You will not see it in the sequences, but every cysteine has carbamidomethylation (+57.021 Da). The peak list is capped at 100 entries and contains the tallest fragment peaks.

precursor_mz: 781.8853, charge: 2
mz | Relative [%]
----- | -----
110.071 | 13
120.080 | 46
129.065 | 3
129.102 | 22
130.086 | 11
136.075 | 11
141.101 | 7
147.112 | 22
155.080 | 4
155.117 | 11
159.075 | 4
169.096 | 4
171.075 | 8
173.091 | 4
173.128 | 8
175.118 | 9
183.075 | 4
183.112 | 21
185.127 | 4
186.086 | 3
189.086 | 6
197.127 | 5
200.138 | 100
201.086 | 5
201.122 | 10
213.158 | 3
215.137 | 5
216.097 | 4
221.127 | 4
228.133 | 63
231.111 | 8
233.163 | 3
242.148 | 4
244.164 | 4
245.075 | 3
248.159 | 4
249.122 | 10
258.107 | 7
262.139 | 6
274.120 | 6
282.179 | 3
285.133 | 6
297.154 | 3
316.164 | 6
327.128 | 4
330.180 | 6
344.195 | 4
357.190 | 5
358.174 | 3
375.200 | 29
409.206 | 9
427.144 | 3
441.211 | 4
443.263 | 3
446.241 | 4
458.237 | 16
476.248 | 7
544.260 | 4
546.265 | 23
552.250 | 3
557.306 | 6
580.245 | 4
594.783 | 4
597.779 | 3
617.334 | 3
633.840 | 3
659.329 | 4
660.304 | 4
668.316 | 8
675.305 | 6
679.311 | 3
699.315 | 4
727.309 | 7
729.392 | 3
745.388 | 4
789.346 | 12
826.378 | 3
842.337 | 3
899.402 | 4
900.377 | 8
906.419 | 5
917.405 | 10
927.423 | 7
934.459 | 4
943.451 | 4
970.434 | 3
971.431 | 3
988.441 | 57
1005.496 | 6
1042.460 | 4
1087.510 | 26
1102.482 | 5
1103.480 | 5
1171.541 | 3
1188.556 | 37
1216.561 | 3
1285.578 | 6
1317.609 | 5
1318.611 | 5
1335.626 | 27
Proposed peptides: {"NLFTVAQNEHFDK": "confident, 99%"}
PTMs: none
Calculated mass: 1561.7525 Da
Precursor mass error: +2.3 ppm
Intensity explained: 71%
Backbone bonds with an ion: 11 of 12
From protein: Sulfotransferase (LOC115596269, A0A671YQA9)
Position in protein: 261-273
Taxon: Sparus aurata
Observed mass: 1561.756 Da
Residues whose order the peaks leave open: N1-L2
Ions assigned: 200.138 (a2), 228.133 (b2), 988.441 (y8), 120.080 (Imm-F), 1188.556 (y10), 375.200 (b3), 1335.626 (y11), 1087.510 (y9), 546.265 (y4), 147.112 (y1), 129.102 (y1-H2O), 183.112 (int TV-H2O), 458.237 (b4-H2O), 110.071 (Imm-H), 789.346 (y6), 130.086 (y1-NH3), 249.122 (int FT), 917.405 (y7), 201.122 (int TV), 409.206 (y3), 668.316 (y11++), 900.377 (y7-NH3), 231.111 (int FT-H2O), 173.128 (int TV-CO), 476.248 (b4), 285.133 (int HF), 262.139 (y2), 675.305 (y5), 557.306 (b5-H2O), 1318.611 (y11-H2O M+1), 1317.609 (y11-H2O), 357.190 (b3-H2O), 544.260 (y9++), 221.127 (int FT-CO), 594.783 (y10++), 899.402 (y7-H2O), 1171.541 (y10-NH3), 358.174 (b3-NH3), 971.431 (y8-H2O M+1), 970.434 (y8-H2O)

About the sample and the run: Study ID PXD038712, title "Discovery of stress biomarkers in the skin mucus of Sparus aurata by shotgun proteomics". organism=Sparus aurata. Sample details: material: skin mucus; treatment: hypoxia. The digesting enzyme was trypsin. Data were collected on Q Exactive.